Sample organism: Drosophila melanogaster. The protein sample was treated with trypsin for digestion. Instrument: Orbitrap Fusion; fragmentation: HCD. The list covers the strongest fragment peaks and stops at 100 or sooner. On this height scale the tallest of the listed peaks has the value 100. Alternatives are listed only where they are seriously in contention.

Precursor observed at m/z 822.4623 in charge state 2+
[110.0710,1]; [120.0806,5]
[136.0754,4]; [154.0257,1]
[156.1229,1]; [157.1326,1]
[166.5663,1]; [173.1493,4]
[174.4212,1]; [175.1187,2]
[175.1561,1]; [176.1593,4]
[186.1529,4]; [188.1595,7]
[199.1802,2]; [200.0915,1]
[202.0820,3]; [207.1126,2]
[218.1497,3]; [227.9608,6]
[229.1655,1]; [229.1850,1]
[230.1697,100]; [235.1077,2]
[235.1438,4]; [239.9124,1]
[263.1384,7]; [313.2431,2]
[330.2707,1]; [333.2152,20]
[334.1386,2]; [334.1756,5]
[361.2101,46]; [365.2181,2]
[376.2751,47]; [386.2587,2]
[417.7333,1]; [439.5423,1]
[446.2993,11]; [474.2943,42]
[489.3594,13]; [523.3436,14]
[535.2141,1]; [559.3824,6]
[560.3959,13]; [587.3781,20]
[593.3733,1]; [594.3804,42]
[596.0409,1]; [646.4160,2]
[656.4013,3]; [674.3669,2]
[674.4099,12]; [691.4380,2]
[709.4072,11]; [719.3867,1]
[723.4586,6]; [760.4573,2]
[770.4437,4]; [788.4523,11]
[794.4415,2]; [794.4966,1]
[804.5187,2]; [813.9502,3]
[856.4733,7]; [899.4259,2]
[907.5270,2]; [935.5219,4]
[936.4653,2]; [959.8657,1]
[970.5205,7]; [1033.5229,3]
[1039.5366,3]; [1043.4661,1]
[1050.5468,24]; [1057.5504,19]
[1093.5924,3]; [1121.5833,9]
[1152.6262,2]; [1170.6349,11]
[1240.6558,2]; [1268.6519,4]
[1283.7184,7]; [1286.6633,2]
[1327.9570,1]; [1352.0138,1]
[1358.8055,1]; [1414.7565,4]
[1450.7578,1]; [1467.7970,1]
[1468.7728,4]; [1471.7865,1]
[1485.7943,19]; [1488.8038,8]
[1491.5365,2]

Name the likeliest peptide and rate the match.
1. (tmt)-MLLSNFDAFK(tmt) (0.99)

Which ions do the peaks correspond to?
376.2751 y1; 523.3436 y2; 594.3804 y3; 709.4072 y4; 856.4733 y5; 970.5205 y6; 1057.5504 y7; 1170.6349 y8; 1283.7184 y9; 361.2101 b1; 474.2943 b2; 587.3781 b3; 674.4099 b4; 788.4523 b5; 935.5219 b6; 1050.5468 b7; 1121.5833 b8; 1268.6519 b9; 1039.5366 y7-H2O; 1152.6262 y8-H2O; 656.4013 b4-H2O; 770.4437 b5-H2O; 1033.5229 b7-NH3; 333.2152 a1; 446.2993 a2; 559.3824 a3; 646.4160 a4; 760.4573 a5; 907.5270 a6; 1093.5924 a8; 1240.6558 a9; 813.9502 p-NH3++; 202.0820 int SN; 334.1386 int FDA; 120.0806 immonium F; 230.1697 tag ion